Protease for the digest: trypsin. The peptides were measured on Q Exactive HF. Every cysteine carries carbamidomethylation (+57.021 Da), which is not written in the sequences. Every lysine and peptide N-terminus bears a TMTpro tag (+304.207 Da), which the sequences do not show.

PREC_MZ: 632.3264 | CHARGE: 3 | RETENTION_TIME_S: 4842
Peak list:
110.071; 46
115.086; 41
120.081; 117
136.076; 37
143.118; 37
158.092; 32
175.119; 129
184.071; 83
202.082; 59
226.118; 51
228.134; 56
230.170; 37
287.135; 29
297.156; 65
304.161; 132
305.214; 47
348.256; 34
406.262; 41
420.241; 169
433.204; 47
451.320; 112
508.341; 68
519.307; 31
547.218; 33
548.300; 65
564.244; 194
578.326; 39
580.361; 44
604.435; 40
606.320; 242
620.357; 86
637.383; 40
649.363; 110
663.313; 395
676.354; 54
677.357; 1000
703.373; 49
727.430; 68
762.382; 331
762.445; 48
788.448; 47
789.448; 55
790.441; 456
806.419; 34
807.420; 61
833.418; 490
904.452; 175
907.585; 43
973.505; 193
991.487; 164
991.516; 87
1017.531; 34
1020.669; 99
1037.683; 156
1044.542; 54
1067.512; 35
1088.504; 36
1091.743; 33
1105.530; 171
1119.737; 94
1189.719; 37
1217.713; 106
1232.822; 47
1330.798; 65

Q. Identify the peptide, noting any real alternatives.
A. DWALNSAAVVMEER (almost certain)

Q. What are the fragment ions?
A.
y1-NH3: 158.092
y1: 175.119
NS-H2O internal: 184.071
NS internal: 202.082
LN internal: 228.134
y2-NH3: 287.135
y2: 304.161
tag ion: 305.214
b1: 420.241
y3: 433.204
y4-NH3: 547.218
y4: 564.244
a2: 578.326
b2: 606.320
a3: 649.363
y5: 663.313
b3: 677.357
y6: 762.382
a4: 762.445
b4: 790.441
y7: 833.418
y8: 904.452
b6-H2O: 973.505
y9: 991.487
b6: 991.516
b7-H2O: 1044.542
y10-NH3: 1088.504
y10: 1105.530

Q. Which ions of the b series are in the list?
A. b1, b2, b3, b4 and b6.